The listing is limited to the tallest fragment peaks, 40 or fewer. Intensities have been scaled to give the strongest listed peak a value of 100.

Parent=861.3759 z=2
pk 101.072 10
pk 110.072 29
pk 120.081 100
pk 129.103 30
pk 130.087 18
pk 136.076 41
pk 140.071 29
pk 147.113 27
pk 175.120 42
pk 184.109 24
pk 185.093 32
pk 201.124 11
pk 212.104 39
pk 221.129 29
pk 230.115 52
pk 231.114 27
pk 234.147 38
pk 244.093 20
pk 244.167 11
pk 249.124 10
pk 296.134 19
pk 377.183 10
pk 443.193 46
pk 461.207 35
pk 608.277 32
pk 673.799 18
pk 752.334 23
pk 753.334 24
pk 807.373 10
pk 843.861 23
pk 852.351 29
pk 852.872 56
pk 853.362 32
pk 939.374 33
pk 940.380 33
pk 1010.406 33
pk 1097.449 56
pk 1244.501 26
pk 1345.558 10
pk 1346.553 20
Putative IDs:
1) QTFTFSASEDNMESK [0.99]
Elemental formula: C72H108N18O29S | Error: +7.1 ppm | Share of listed intensity explained: 64% | Source protein: S-methylmethionine--homocysteine S-methyltransferase BHMT2 (BHMT2, Q9H2M3) | Protein's organism: Homo sapiens | Precursor neutral mass: 1720.737 Da | Residues the ladder does not order: Q1-T2, E9-D10, N11-E13
Explained peaks: 101.072 a1+, 120.081 immonium F, 129.103 y1-H2O+, 130.087 y1-NH3+, 147.113 y1+, 212.104 b2-H2O+, 221.129 int(TF-CO), 230.115 b2+, 231.114 int(TF-H2O), 234.147 y2+, 249.124 int(TF), 377.183 b3+, 461.207 b4-NH3+, 608.277 y5+, 852.351 y7+, 852.872 precursor-NH3++, 853.362 b8-NH3+, 939.374 y8+, 940.380 y8+ M+1, 1010.406 y9+, 1097.449 y10+, 1244.501 y11+, 1345.558 y12+

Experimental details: Species: Homo sapiens. Sample conditions: method: Q Exactive, LC-MS/MS. Note that fragmentation was by HCD.